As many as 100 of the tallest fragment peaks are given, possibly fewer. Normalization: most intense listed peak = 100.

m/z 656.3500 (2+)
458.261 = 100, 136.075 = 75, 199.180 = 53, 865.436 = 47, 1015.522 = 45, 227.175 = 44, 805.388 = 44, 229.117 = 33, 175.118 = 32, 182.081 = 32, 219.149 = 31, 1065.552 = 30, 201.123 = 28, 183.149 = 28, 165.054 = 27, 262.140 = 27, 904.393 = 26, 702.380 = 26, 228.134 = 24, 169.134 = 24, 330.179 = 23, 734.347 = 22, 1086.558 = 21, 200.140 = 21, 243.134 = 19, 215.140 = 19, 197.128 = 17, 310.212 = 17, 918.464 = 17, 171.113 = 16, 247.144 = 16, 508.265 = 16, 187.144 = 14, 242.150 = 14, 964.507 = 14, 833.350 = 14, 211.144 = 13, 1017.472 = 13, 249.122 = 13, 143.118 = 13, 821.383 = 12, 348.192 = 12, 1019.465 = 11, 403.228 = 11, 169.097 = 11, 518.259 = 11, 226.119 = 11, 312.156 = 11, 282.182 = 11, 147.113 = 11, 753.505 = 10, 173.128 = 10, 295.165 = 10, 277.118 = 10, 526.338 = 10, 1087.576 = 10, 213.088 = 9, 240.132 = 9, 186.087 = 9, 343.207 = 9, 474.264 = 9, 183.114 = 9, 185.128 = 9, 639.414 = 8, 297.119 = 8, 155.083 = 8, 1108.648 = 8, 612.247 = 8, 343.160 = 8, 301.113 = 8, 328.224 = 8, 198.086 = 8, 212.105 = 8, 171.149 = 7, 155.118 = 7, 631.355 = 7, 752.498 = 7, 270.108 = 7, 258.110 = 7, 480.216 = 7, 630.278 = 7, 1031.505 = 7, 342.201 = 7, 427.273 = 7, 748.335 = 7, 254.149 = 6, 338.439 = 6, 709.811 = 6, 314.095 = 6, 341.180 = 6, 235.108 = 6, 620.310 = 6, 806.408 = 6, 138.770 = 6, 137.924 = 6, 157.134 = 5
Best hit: VFTVYALDIDR
P(correct): 99%
Modified residues: none
Calculated monoisotopic mass: 1310.6871 Da
Bonds covered: 7 of 10
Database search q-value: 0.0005
Protein: Phospholipid-binding protein (ybhB, Q1LRC1)
Position in protein: 167-177
Residues whose order the peaks leave open: V1-F2, A6-L7, I9-D10
Marked peaks:
- 136.075: immonium Y
- 175.118: y1
- 219.149: a2
- 247.144: b2
- 330.179: b3-H2O
- 342.201: internal LDI
- 348.192: b3
- 403.228: y3
- 518.259: y4
- 702.380: y6
- 865.436: y7
- 964.507: y8
- 1065.552: y9

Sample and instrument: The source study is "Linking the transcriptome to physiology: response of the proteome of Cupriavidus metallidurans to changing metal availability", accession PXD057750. Origin (species): Cupriavidus metallidurans CH34. Sample details: medium: Tris-buffered mineral salt medium with sodium gluconate. Peptides were generated by digestion with trypsin. Precursors were fragmented using HCD; instrument: Orbitrap Exploris 480.